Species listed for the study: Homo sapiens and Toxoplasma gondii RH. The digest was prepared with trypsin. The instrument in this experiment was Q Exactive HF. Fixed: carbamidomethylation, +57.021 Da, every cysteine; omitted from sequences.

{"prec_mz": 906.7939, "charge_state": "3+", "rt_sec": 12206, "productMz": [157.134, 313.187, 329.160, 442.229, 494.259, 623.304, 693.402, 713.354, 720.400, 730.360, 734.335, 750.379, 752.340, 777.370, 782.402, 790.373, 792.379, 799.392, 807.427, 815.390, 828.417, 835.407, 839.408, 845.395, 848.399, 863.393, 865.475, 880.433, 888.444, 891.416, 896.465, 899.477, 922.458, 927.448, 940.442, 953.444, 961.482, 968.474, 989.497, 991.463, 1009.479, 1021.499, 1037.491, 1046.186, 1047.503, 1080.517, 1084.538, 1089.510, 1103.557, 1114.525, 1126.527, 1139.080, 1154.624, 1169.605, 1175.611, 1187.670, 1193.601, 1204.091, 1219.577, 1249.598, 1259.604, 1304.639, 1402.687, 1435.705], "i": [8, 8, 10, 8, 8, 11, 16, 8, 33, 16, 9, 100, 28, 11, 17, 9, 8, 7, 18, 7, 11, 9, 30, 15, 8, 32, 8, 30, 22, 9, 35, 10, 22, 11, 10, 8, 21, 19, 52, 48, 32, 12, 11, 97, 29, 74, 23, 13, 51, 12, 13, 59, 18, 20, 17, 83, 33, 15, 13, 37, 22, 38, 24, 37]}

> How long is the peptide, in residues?
The peptide has 23 residues.

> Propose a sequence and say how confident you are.
AIQEALDWLDKNQLAEKEEFEAK
Conf.: 0.99

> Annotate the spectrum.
[(1080.517, "y9"), (1139.080, "y19²⁺"), (989.497, "y16²⁺"), (1103.557, "y18²⁺"), (991.463, "y8-H2O"), (1304.639, "y11-NH3"), (1435.705, "y12"), (896.465, "y15²⁺"), (1193.601, "y10"), (1009.479, "y8"), (880.433, "y7"), (752.340, "y6"), (782.402, "y13²⁺"), (927.448, "b8"), (623.304, "y5"), (734.335, "y6-H2O"), (494.259, "y4"), (157.134, "a2"), (442.229, "b4"), (313.187, "b3")]

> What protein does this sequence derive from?
Heat shock protein 70, putative (BN1205_021100, A0A0F7V4M1, Toxoplasma gondii), residues 575 to 597.

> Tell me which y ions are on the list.
y4, y5, y6, y7, y8, y9, y10, y12, y13, y15, y16, y18 and y19.

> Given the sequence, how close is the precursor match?
From the calculated m/z, 906.7922, an error of +1.9 ppm follows.

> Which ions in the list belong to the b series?
b3, b4 and b8.